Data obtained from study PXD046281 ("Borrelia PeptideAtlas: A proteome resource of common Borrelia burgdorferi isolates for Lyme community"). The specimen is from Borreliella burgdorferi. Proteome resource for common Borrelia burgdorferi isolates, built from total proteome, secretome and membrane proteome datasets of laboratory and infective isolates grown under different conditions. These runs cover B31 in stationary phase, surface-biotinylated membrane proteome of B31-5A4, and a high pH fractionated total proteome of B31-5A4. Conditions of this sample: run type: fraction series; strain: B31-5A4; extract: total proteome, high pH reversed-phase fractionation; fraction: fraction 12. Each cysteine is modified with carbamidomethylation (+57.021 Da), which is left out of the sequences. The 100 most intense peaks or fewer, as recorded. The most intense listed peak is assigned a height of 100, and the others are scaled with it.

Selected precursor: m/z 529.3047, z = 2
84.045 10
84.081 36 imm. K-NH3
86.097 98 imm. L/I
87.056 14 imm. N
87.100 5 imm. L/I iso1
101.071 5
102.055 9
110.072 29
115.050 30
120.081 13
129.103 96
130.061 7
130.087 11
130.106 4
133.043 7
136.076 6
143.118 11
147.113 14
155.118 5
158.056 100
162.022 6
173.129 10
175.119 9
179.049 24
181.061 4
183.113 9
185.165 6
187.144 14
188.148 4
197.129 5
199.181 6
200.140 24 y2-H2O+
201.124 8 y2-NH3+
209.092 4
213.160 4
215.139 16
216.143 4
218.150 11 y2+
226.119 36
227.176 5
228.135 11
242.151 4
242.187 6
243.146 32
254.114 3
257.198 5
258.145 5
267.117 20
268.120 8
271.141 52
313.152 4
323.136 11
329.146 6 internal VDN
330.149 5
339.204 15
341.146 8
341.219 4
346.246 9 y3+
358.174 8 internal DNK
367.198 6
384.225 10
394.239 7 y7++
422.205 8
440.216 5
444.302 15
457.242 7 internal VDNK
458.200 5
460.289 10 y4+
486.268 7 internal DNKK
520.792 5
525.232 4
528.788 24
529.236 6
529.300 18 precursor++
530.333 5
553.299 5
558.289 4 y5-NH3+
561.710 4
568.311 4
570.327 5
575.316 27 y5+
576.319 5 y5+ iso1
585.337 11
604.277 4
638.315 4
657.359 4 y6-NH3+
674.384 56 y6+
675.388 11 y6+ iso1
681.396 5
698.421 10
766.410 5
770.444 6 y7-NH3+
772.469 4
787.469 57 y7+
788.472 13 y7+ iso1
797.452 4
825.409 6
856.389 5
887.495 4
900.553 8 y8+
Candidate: [+42.0106]-N[+0.9840]ILVDNKKA 0.55; or [+42.0106]-NILVDNKKA picked at isotope +1 0.35